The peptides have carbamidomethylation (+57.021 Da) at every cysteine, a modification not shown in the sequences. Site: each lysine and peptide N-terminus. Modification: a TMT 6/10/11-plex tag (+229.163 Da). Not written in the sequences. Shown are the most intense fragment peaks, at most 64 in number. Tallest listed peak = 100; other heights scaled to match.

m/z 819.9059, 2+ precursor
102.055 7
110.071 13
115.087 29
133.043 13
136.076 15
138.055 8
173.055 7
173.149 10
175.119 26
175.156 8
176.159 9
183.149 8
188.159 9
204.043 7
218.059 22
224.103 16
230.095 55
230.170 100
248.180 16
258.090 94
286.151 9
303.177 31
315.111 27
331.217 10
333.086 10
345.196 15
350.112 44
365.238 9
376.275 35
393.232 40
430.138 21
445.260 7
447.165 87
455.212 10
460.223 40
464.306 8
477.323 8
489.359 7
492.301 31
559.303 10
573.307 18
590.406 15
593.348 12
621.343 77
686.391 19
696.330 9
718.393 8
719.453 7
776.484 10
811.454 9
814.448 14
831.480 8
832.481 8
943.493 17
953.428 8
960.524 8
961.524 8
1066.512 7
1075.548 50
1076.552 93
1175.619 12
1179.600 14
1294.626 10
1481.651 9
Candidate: DDLLQEYTEQR - 90%
Modifications: only the fixed ones
Elemental formula: C67[13C]4H112N17[15N]O26
Share of listed intensity explained: 26%
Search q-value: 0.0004
Organism: Mus musculus
Interpreted peaks: {"immonium E": 102.055, "immonium Y": 136.076, "y1+": 175.119, "tag ion": 230.170, "y2-NH3+": 286.151, "y2+": 303.177, "b1+": 345.196, "b2+": 460.223, "b3+": 573.307, "b4+": 686.391, "y5+": 696.330, "b5+": 814.448, "b6+": 943.493, "y7+": 953.428, "y8+": 1066.512, "y9+": 1179.600, "y10+": 1294.626}

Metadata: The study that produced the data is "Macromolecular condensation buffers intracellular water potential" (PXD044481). Sampled organism(s): Mus musculus. Sample conditions: material: primary lung fibroblasts; tmt channels: control, hypoosmotic, hyperosmotic, low temperature, high temperature (duplicates) mixed in one run. The peptides come from proteins digested with trypsin. The peptide ions were fragmented by HCD; the mass spectrometer was Q Exactive.